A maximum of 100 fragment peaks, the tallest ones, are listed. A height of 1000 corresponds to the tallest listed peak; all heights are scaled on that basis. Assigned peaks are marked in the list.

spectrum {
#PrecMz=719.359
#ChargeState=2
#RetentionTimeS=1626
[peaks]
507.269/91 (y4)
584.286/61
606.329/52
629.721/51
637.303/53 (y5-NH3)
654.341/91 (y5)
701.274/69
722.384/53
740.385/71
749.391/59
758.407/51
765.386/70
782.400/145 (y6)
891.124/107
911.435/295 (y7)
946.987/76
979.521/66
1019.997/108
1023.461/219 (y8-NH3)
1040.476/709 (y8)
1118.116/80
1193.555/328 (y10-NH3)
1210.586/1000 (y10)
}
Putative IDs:
1. NLGIEEQFARFN [99%]
Mods: none | Theoretical neutral mass: 1436.7048 Da | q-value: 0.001

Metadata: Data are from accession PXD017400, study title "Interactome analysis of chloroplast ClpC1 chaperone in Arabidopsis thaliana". Derived from Arabidopsis thaliana. Conditions of this sample: material: rosette leaf, StrepTactin affinity eluate. The protease used was trypsin. Instrument = Q Exactive.